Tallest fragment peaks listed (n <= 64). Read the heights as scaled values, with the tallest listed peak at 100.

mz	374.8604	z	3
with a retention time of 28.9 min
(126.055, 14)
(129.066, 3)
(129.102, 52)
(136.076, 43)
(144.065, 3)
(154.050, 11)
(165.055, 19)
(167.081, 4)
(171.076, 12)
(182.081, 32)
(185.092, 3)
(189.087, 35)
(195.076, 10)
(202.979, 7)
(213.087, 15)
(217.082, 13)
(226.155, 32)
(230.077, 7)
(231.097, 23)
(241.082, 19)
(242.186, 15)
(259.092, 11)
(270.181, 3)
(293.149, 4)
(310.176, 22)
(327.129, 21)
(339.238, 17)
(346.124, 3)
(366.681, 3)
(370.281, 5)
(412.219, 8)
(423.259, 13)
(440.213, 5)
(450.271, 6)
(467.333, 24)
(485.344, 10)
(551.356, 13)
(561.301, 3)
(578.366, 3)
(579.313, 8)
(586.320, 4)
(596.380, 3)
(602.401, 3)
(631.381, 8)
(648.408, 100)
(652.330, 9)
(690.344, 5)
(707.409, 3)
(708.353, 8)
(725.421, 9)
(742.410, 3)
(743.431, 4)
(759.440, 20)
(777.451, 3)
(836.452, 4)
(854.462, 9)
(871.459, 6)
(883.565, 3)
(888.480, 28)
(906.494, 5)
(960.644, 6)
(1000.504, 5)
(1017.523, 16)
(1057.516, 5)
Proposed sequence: SEEEPKLKY
Assignment confidence: very strong, 99%
Not ruled out: none
Mods: none
Calculated monoisotopic mass: 1121.5605 Da
Error: -1.0 ppm
Share of listed intensity explained: 61%
Backbone bonds with an ion: 7 of 8
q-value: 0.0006
Protein's organism: Homo sapiens
Order taken from the database: S1-E2
Ions assigned:
mz,ion
136.08,Y immonium
182.08,y1
189.09,a2
217.08,b2
226.16,internal PK
231.10,internal EE-28
241.08,internal EE-18
242.19,internal KL
259.09,internal EE
293.15,y2-17
310.18,y2
339.24,internal PKL
346.12,b3
370.28,internal KLK
423.26,y3
467.33,internal PKLK
551.36,y4
631.38,y5-17
648.41,y5
759.44,y6-18
777.45,y6
888.48,y7-18
906.49,y7
1017.52,y8-18

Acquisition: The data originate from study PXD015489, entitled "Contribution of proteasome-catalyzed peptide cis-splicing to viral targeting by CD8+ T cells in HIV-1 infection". Organism(s): Homo sapiens. Sample preparation did not include digestion with a protease. Acquired on Orbitrap Fusion Lumos.